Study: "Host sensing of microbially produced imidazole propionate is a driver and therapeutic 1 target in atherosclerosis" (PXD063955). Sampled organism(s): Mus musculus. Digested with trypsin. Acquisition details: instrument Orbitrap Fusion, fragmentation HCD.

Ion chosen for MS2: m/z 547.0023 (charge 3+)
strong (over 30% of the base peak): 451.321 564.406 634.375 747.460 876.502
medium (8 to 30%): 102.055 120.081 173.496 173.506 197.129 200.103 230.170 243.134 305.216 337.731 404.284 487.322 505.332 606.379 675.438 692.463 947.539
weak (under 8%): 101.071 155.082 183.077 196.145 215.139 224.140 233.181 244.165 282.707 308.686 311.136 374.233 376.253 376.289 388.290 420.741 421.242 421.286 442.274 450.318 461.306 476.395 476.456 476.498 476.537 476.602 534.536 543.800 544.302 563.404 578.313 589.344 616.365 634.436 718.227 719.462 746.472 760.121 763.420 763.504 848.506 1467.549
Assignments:
451.321  y1
564.406  y2
282.707  y2^2+
692.463  y3
763.504  y4
404.284  b1
505.332  b2
634.375  b3
747.460  b4
876.502  b5
947.539  b6
675.438  y3-NH3
746.472  y4-NH3
487.322  b2-H2O
616.365  b3-H2O
376.289  a1
606.379  a3
719.462  a4
848.506  a5
200.103  internal AQ
215.139  internal EL-CO
243.134  internal EL
101.071  Q immonium
102.055  E immonium
305.216  tag ion
Matches:
* [TMTpro]-VTELEAQLK[TMTpro]	99%
Modified residues: a TMTpro tag on the N-terminus and a TMTpro tag on K9 | Calculated monoisotopic mass: 1637.9849 Da | Share of listed intensity explained: 74% | Bond coverage: 8 of 8 | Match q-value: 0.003 | Species: Mus musculus | Neutral mass: 1637.985 Da | Order not fixed by the main ion series: none